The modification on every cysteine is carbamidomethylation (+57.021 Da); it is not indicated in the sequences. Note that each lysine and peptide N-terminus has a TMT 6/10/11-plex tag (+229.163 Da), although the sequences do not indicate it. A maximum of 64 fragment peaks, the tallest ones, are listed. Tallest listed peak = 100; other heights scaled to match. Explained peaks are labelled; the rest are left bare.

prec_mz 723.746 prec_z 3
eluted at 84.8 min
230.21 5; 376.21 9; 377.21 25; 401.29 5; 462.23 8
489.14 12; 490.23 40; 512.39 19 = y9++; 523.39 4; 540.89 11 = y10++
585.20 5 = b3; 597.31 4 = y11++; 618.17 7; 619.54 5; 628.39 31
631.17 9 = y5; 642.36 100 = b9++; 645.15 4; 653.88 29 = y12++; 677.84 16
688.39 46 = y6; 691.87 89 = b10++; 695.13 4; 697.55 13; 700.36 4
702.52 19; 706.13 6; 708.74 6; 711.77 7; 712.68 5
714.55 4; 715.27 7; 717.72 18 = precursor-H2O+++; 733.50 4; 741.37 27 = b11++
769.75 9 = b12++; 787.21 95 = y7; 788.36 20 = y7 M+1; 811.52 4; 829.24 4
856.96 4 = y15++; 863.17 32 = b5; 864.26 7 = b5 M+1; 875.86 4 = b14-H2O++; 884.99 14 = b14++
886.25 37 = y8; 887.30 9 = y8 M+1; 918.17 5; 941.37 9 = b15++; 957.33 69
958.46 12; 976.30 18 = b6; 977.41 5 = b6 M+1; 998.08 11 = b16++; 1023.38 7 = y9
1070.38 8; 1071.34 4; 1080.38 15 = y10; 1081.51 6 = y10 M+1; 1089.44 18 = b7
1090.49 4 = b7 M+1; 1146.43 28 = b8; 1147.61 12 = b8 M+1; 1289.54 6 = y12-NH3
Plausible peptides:
1. LNQYDLLGHVVGTEIIR 99%
PTMs: only the fixed ones; Elemental formula: C95[13C]4H162N25[15N]O28; Matched intensity: 67%; Backbone bonds with an ion: 13 of 16; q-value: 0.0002; From protein: Gamma-aminobutyric acid receptor subunit alpha-3 (Gabra3, P26049); Organism: Mus musculus; Observed mass: 2168.216 Da; Residues whose order the peaks leave open: L1-N2, Y4-D5, T13-E14

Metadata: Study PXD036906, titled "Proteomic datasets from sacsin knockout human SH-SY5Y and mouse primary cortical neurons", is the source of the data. Species: Mus musculus. The proteins underwent trypsin digestion. The experiment used CID for fragmentation. MS2 resolution: low (0.5 m/z tolerance).